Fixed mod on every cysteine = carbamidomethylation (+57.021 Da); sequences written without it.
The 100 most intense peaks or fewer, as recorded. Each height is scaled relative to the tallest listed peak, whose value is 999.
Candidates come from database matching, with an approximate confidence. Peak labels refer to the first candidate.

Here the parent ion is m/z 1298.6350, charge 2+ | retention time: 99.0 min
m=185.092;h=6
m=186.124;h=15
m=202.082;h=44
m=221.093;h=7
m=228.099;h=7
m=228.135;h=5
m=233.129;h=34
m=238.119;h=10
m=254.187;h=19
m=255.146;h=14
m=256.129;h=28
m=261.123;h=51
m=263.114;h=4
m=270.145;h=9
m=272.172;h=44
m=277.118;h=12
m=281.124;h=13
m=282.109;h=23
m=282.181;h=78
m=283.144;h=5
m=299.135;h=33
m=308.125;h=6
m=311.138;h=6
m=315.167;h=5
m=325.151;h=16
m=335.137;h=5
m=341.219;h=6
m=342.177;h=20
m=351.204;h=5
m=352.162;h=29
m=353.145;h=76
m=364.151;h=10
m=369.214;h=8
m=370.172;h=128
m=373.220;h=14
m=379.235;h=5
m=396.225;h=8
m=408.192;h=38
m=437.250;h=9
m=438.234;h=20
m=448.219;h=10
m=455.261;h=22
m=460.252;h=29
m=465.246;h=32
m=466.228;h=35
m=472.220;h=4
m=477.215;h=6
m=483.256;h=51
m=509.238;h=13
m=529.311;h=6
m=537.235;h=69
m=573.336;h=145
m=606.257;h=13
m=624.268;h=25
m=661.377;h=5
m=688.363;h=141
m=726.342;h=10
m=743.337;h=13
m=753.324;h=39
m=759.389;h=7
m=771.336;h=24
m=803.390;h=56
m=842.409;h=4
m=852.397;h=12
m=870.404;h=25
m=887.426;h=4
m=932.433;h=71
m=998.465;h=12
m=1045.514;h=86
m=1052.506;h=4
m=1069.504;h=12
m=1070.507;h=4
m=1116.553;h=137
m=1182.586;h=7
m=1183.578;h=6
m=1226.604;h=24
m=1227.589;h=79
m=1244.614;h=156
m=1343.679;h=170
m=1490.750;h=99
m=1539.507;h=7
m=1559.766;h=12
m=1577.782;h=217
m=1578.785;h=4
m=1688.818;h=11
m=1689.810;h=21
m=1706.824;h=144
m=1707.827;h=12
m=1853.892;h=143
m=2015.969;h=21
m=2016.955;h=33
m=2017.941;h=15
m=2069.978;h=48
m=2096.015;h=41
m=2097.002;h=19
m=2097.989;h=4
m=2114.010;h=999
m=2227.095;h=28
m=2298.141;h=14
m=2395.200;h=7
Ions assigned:
y18 2114.010
y14 1577.782
y12 1343.679
y11 1244.614
y5 573.336
y15 1706.824
y16 1853.892
y6 688.363
y10 1116.553
b4 370.172
y13 1490.750
y9 1045.514
y11-NH3 1227.589
internal-PAL 282.181
b4-NH3 353.145
y8 932.433
internal-PYFE 537.235
y7 803.390
internal-PY 261.123
b5 483.256
b2 202.082
y2 272.172
y18-H2O 2096.015
internal-PYF 408.192
b5-NH3 466.228
internal-PY-CO 233.129
b3 299.135
y17 2016.955
b5-H2O 465.246
b4-H2O 352.162
y4 460.252
y19 2227.095
internal-SPA 256.129
internal-PYFES 624.268
internal-PYFESF 771.336
y11-H2O 1226.604
b3-NH3 282.109
a5 455.261
y15-NH3 1689.810
a4 342.177
y18-H2O isotope 2097.002
y3 373.220
y20 2298.141
y2-NH3 255.146
b3-H2O 281.124
internal-FE 277.118
y15 isotope 1707.827
y14-H2O 1559.766
y15-H2O 1688.818
internal-SPA-H2O 238.119
internal-FES 364.151
b7-NH3 726.342
internal-SPAL 369.214
y21 2395.200
internal-SP 185.092
internal-YF 311.138
internal-PALP 379.235
internal-VQ 228.135
internal-YF-CO 283.144
y14 isotope 1578.785
y18-H2O 2nd isotope 2097.989
Leading candidate: NSPALPYFESFVQALEDDLSTPR
Confidence in the match: secure
PTMs: none
Error: +2.4 ppm
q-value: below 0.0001
Neutral mass: 2595.255 Da
Order not fixed by the main ion series: N1-S2, P22-R23

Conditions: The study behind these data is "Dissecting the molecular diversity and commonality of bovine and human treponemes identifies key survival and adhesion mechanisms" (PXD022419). Recorded for this sample: organism: Treponema phagedenis; material: cell pellet. The sample was digested using trypsin. The data come from Q Exactive.